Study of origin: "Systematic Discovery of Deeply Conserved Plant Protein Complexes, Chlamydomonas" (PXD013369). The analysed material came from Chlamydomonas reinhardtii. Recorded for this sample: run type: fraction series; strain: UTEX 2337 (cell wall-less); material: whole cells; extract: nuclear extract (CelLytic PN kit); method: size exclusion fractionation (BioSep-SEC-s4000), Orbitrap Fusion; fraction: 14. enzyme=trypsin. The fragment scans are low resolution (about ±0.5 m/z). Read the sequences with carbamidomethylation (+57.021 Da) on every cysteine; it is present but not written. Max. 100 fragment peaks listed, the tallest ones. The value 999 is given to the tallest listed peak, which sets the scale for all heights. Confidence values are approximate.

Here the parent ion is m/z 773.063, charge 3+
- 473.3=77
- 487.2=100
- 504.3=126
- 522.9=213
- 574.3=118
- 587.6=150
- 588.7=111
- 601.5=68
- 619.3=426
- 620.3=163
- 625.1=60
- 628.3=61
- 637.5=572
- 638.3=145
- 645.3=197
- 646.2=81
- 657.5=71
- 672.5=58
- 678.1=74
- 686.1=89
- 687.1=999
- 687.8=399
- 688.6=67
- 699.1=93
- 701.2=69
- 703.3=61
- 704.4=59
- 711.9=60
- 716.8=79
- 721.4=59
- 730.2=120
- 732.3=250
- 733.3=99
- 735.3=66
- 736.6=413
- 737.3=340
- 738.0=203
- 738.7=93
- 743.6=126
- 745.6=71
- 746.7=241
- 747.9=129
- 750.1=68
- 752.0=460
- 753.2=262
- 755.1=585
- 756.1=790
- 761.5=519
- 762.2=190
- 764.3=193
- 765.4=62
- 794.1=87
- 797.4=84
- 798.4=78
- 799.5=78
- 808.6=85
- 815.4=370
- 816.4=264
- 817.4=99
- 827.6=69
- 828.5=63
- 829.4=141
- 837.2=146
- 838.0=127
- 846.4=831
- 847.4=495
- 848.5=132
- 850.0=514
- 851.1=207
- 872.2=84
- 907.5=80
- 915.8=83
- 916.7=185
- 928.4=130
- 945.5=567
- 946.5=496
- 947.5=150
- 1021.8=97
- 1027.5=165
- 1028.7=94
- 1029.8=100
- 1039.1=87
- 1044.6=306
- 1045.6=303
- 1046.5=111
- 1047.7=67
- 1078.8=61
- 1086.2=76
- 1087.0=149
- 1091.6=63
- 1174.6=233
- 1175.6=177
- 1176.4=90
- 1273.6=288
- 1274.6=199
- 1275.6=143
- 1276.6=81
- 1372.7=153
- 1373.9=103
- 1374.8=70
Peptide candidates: {"GIAGGMSAGLPDFVVVNLDDLEK": "99%"}
PTMs: none | Molecular formula: C102H165N25O34S | Intensity explained: 49% | Cleavages seen: 15 of 22
Fragment assignments: 473.3 -> y(8)^2+; 504.3 -> y(4); 522.9 -> y(9)^2+; 574.3 -> b(7); 619.3 -> y(5); 620.3 -> y(5) isotope; 637.5 -> b(14)^2+; 645.3 -> b(8); 646.2 -> b(8) isotope; 687.1 -> b(15)^2+; 703.3 -> y(12)^2+; 732.3 -> y(6); 733.3 -> y(6) isotope; 736.6 -> b(16)^2+; 752.0 -> y(13)^2+; 797.4 -> b(10)-18; 808.6 -> y(14)^2+; 815.4 -> b(10); 829.4 -> y(7)-17; 837.2 -> y(15)^2+; 846.4 -> y(7); 847.4 -> y(7) isotope; 850.0 -> b(18)^2+; 945.5 -> y(8); 1021.8 -> b(21)^2+; 1027.5 -> b(12); 1028.7 -> b(12) isotope; 1044.6 -> y(9); 1086.2 -> b(22)^2+; 1174.6 -> b(13); 1175.6 -> b(13) isotope; 1273.6 -> b(14); 1274.6 -> b(14) isotope; 1372.7 -> b(15); 1373.9 -> b(15) isotope